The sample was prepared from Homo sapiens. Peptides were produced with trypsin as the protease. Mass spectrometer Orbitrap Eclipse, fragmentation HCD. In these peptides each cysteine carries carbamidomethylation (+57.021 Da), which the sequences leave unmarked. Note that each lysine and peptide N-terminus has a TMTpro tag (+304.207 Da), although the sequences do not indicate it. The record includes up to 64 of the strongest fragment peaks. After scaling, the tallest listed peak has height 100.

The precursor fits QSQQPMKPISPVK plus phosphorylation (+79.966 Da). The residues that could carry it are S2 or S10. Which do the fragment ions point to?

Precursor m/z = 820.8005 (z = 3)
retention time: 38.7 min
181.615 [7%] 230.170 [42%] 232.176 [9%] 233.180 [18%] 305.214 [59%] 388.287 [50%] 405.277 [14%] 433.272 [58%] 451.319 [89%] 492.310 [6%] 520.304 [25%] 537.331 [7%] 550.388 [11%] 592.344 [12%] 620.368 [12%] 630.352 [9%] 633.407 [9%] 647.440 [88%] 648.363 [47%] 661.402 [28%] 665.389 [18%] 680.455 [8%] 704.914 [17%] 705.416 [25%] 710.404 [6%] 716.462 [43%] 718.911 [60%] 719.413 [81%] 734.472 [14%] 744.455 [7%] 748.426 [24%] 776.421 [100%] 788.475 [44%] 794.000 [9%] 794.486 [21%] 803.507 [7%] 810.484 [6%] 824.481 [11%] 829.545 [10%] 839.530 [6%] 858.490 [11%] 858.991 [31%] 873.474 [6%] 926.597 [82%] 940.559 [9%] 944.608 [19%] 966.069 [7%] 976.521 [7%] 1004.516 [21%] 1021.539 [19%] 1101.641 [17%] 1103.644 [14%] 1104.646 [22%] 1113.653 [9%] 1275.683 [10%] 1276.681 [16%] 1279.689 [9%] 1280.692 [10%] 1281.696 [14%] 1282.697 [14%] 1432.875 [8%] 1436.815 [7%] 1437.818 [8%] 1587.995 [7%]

Answer: S10 (QSQQPMKPIS(+79.97)PVK). There is a fit between b3 at 648.363, b7^2+ at 718.911 and b4 at 776.421 and S10, and none between b3 at 648.363, b7^2+ at 718.911 and b4 at 776.421 and S2.

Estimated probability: 99%
Matched peaks:
m/z 451.319: y1
m/z 550.388: y2
m/z 647.440: y3
m/z 433.272: b1
m/z 520.304: b2
m/z 648.363: b3
m/z 776.421: b4
m/z 873.474: b5
m/z 1004.516: b6
m/z 1436.815: b7
m/z 718.911: b7^2+
m/z 716.462: y4-H3PO4
m/z 829.545: y5-H3PO4
m/z 926.597: y6-H3PO4
m/z 794.000: y9-H3PO4^2+
m/z 630.352: b3-H2O
m/z 710.404: b7-NH3^2+
m/z 858.490: b10-H3PO4^2+
m/z 405.277: a1
m/z 492.310: a2
m/z 620.368: a3
m/z 748.426: a4
m/z 976.521: a6
m/z 661.402: int(PMK)
m/z 305.214: tag ion
m/z 719.413: b7^2+ iso1
m/z 1437.818: b7 iso1